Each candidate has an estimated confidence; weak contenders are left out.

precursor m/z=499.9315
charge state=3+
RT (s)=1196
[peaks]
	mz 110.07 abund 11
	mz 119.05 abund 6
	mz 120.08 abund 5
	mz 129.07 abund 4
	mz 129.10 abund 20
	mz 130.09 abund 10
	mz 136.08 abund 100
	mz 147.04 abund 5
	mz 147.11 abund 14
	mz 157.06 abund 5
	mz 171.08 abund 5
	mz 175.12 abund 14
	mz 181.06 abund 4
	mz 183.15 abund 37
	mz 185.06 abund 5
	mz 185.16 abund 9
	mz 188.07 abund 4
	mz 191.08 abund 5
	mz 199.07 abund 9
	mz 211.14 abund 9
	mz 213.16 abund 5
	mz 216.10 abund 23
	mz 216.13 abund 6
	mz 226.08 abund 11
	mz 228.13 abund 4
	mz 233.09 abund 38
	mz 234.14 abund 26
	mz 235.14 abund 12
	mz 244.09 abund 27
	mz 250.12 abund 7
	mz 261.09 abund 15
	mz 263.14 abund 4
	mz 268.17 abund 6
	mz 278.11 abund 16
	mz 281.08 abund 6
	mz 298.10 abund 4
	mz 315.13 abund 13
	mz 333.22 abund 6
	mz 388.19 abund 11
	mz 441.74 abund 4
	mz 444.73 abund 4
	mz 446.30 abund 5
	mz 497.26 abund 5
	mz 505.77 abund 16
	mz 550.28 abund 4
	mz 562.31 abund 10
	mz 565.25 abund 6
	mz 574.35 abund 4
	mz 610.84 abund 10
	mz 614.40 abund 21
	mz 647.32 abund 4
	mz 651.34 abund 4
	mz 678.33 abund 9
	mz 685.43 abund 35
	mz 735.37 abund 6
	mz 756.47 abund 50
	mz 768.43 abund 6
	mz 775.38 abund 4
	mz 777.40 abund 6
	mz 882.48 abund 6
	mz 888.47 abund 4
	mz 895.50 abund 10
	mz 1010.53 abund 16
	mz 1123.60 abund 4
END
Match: YNPLGANGHQLVSK
Est. probability: 99%
PTMs: none; Chemical formula: C66H104N20O20; Calculated monoisotopic mass: 1496.7736 Da; Precursor mass error: -0.6 ppm; Share of listed intensity explained: 41%; From protein: Sulfhydryl oxidase (Qsox1, Q7JQR3); Protein positions: 363-376; Species: Drosophila melanogaster; Measured neutral mass: 1496.773 Da; Order not fixed by the main ion series: Y1-N2, G5-A6, G8-H9
Fragment annotation:
  147.11 y1
  234.14 y2
  333.22 y3
  446.30 y4
  574.35 y5
  768.43 y7
  882.48 y8
  441.74 y8++
  1010.53 y10
  505.77 y10++
  562.31 y11++
  610.84 y12++
  278.11 b2
  129.10 y1-H2O
  130.09 y1-NH3
  216.13 y2-H2O
  497.26 y10-NH3++
  261.09 b2-NH3
  250.12 a2
  268.17 int(PLG)
  110.07 H immonium
  136.08 Y immonium
Another precursor seems to contribute: NEAAINIVR/2 at m/z 500.28, with y1 175.12, b2 244.09, b3 315.13, y5 614.40, y6 685.43, y7 756.47

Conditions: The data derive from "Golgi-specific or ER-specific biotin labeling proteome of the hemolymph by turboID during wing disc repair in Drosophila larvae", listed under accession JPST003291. Species sampled: Drosophila melanogaster. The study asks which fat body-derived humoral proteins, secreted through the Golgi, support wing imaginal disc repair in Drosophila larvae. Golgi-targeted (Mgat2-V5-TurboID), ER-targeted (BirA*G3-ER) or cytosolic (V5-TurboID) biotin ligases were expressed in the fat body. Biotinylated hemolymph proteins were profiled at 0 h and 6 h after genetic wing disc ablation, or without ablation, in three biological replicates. Experimental condition: material: larval hemolymph; genotype: fat body Mgat2-V5-TurboID (Golgi-targeted); treatment: wing disc ablation. Protein digestion was performed with trypsin. Recorded with HCD fragmentation (instrument: Q Exactive).